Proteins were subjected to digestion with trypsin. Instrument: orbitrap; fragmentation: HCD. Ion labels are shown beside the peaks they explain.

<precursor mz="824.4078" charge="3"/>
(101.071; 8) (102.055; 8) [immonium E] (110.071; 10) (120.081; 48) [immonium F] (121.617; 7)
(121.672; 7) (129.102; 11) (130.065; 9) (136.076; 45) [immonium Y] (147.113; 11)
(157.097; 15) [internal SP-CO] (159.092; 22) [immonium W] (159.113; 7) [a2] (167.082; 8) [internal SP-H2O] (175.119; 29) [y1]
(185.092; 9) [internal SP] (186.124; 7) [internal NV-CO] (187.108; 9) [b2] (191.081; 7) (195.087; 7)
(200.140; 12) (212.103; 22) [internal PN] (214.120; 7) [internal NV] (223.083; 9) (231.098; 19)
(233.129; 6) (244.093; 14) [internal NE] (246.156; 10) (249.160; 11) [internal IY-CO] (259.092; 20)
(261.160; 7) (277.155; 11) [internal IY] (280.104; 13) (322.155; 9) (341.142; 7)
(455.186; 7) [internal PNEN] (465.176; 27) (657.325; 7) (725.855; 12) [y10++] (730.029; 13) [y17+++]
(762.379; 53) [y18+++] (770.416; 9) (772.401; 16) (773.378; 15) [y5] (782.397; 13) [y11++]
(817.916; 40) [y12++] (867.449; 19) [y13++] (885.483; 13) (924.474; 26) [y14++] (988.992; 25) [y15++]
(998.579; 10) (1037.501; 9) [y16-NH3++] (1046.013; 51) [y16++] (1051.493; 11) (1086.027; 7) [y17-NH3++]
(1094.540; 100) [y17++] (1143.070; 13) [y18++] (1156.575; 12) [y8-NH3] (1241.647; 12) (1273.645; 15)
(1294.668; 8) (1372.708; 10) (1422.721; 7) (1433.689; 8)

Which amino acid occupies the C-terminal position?
R = arginine.

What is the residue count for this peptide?
It contains 20 residues.

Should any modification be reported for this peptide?
Modifications to report: none.

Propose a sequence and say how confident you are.
VSPPNENVAIYNPFRPWWER
P(correct): 90%